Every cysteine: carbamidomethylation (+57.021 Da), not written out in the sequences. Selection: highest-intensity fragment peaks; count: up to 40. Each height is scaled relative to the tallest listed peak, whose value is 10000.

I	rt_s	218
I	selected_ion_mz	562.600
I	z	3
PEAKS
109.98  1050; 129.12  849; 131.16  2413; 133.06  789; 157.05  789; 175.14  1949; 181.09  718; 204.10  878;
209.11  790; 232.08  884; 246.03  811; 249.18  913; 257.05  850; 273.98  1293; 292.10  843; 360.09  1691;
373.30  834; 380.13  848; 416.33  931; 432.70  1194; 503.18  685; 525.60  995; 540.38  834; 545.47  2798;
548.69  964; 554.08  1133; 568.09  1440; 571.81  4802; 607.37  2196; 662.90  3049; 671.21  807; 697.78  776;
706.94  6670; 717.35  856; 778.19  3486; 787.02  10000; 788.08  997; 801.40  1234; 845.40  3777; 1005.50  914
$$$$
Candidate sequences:
1. ICAQAHCGAGDELKR, secure
Modifications: only the fixed ones; Matched intensity: 60%; Bonds covered: 11 of 14
Labelled peaks: 787.02 -> y14++, 706.94 -> y13++, 571.81 -> y10++, 845.40 -> y8, 545.47 -> y4, 607.37 -> y11++, 175.14 -> y1, 273.98 -> b2, 109.98 -> Imm-H, 416.33 -> y3, 1005.50 -> y9, 717.35 -> y6, 246.03 -> a2, 671.21 -> y12++, 209.11 -> y3++, 157.05 -> y1-H2O, 697.78 -> y13-H2O++, 503.18 -> y9++

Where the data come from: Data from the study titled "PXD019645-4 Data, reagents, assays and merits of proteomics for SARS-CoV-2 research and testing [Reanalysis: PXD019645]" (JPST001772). Spectral libraries for DIA and PRM assays of viral proteins were also generated. Cleavage enzyme: trypsin. Run on Orbitrap Fusion Lumos. Fragment m/z values are accurate only to about 0.5.